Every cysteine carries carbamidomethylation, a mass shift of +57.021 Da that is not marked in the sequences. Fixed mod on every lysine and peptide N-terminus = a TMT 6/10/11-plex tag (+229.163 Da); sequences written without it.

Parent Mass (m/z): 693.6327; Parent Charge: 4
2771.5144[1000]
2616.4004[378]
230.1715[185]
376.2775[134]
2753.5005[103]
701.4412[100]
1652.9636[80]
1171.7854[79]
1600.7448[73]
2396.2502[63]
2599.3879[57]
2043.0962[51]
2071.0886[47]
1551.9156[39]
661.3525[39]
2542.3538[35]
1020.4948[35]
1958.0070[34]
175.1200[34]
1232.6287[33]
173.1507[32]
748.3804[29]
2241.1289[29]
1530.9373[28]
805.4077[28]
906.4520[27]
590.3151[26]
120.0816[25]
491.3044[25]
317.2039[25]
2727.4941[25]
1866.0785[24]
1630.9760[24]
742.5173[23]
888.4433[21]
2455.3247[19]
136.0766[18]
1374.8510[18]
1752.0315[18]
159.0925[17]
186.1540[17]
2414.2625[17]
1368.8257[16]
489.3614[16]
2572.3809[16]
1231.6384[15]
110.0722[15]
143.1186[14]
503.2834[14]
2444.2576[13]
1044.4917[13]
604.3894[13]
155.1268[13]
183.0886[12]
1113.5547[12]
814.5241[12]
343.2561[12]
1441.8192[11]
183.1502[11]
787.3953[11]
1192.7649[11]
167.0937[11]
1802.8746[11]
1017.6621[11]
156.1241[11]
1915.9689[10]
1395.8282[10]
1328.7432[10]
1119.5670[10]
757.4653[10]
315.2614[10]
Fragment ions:
y1: 376.28
y2: 491.30
y3: 604.39
y4: 701.44
y5: 814.52
y6: 1171.79
y8: 1395.83
y10: 1551.92
y11: 1652.96
y12: 1752.03
y13: 1866.08
y19: 2455.32
b1: 317.20
b2: 503.28
b3: 590.32
b4: 661.35
b5: 748.38
b6: 805.41
b7: 906.45
b8: 1020.49
b9: 1119.57
b14: 1600.74
b15: 1958.01
b16: 2071.09
b19: 2396.25
b6-H2O: 787.40
b7-H2O: 888.44
a16: 2043.10
prec: 2771.51
Imm-W: 159.09
tag ion: 230.17
Assignment: SWSASGTNVTGVSDKLPLDK + a sodium ion in place of a proton (+21.982 Da) (site open) 0.90
Protein: ABC transporter substrate-binding protein (H16_A1399, Q0KBT6)

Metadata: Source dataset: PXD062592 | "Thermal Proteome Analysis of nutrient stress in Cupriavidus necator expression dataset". The sample comes from Cupriavidus necator H16. Sample conditions: strain: H16; material: cells. Protease used: trypsin. The data come from Q Exactive. Fragment m/z values are singly charged equivalents where a charge could be assigned, and as recorded otherwise.